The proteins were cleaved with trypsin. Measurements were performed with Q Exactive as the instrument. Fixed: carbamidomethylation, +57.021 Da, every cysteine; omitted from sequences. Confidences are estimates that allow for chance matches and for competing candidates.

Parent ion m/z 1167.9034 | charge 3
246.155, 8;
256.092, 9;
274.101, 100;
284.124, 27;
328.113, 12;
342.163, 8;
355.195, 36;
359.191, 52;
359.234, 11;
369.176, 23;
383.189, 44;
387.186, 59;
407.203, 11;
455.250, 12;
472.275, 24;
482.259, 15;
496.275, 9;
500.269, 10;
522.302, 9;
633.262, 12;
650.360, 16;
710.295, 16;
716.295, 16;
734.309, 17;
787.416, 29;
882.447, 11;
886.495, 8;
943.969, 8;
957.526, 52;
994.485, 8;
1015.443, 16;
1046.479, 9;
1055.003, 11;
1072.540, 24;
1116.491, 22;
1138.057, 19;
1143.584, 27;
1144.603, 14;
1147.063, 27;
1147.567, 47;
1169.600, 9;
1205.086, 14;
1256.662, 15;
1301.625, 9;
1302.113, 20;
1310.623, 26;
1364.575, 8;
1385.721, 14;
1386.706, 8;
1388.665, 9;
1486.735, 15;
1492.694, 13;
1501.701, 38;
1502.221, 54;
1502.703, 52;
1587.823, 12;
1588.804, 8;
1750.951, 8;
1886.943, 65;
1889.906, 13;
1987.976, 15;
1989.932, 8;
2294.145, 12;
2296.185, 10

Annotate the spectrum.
{"y2 +AR": 246.155, "y3 +L": 359.234, "y4 +Y": 522.302, "y5 +Q": 650.360, "y6 +H": 787.416, "y7 +V": 886.495, "y8 +A": 957.526, "y9 +D": 1072.540, "y10 +A": 1143.584, "y11 +L": 1256.662, "y12 +E": 1385.721, "y13 +T": 1486.735, "y14 +T": 1587.823, "y17 +PAM": 1886.943, "y17(2+)": 943.969, "y18 +T": 1987.976, "y18(2+)": 994.485, "y21(2+) +PAH": 1147.063, "y24(2+) +PDD": 1310.623, "y26(2+) +GV": 1388.665, "y28(2+) +PE": 1501.701, "b3 +SEG": 274.101, "b4 +L": 387.186, "b5 +L": 500.269, "b9": 882.447, "y21-H2O(2+)": 1138.057, "y24-H2O(2+)": 1301.625, "y24-NH3(2+)": 1302.113, "y28-H2O(2+)": 1492.694, "b3-H2O": 256.092, "b4-H2O": 369.176, "b5-H2O": 482.259, "a4": 359.191, "a5": 472.275, "internal PEG": 284.124, "internal PDD": 328.113, "internal PEGV": 383.189, "internal PAHT": 407.203, "internal PDDPAH": 633.262, "y21(2+) M+1": 1147.567}

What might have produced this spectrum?
SEGLLPEGVPDDPAHTPAMTTELADAVHQYLAR
Assignment confidence: 99%

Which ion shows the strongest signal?
The ion b3 accounts for m/z 274.101: the first 3 residues (SEG), charge 1+.

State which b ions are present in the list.
b3, b4, b5 and b9.